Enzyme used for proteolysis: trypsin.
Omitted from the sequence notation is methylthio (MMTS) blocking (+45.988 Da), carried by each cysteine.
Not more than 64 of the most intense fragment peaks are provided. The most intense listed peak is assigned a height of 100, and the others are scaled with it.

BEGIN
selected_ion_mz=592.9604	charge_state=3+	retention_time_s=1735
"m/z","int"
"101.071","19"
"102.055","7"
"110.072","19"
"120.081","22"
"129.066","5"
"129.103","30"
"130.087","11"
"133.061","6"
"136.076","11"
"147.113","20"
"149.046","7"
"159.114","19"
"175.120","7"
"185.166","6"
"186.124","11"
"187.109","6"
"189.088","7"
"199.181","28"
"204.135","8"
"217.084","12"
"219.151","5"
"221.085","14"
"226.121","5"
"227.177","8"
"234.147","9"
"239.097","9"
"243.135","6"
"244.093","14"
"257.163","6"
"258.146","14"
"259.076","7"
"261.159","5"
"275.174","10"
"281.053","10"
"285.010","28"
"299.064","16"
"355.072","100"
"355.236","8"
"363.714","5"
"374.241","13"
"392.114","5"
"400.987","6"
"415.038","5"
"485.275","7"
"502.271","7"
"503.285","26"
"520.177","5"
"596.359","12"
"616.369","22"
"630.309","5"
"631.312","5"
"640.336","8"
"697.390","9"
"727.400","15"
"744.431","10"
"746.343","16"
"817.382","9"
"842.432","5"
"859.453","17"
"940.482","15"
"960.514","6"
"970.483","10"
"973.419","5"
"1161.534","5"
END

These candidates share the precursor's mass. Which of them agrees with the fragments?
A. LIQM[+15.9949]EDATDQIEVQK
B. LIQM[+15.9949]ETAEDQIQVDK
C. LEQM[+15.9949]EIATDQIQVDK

Pick A, LIQM[+15.9949]EDATDQIEVQK.

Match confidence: 99%
Annotation:
y1-H2O: 129.103
a2: 199.181
y4: 503.285
y5: 616.369
y1: 147.113
Imm-Q: 101.071
y7: 859.453
b6: 746.343
y6-NH3: 727.400
y2-NH3: 258.146
y3: 374.241
y1-NH3: 130.087
y2: 275.174
y6: 744.431
b7: 817.382
b3: 355.236
b2: 227.177
b4: 502.271
y4-H2O: 485.275
Imm-E: 102.055
y2-H2O: 257.163
y8: 960.514
int. M[+15.9949]ED: 392.114
y6-H2O++: 363.714
b5: 631.312
int. QM[+15.9949]ED: 520.177
b10: 1161.534
y7-NH3: 842.432